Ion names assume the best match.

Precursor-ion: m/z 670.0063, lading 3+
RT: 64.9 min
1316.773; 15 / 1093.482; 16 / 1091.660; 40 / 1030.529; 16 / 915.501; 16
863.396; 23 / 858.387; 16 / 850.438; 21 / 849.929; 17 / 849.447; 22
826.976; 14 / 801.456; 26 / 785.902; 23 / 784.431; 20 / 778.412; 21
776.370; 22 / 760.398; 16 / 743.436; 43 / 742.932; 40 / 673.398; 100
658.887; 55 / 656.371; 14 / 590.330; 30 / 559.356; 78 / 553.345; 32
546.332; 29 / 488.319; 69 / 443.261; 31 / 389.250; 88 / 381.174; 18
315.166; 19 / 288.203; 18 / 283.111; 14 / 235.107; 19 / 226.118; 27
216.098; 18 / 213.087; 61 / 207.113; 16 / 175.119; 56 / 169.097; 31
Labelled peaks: 175.119 y1; 288.203 y2; 389.250 y3; 488.319 y4; 559.356 y5; 673.398 y6; 801.456 y7; 915.501 y8; 1030.529 y9; 443.261 b4; 590.330 b5; 778.412 b7; 849.447 b8; 656.371 y6-NH3; 784.431 y7-NH3; 760.398 b7-H2O; 207.113 internal FS-CO; 216.098 internal SQ; 235.107 internal FS; 315.166 internal SQV
Candidate sequences:
1. KSQVFSTAEDNQNAVTIR (0.99)
Chemical formula: C84H138N26O31 | Calculated monoisotopic mass: 2007.0021 Da | Intensity explained: 55% | Bond coverage: 13 of 17 | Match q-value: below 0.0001 | Source protein: Chaperone protein DnaK (dnaK, Q5LWJ6) | Location: 417-434 | Species: Ruegeria pomeroyi | Order not shown by the fragments: K1-V4, S6-T7

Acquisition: Species in the dataset: Alteromonas macleodii and Ruegeria pomeroyi DSS-3. Recorded for this sample: strain: DSS-3; material: cells; medium: acetate. Proteins were proteolysed with trypsin. Instrument of acquisition: Orbitrap Fusion.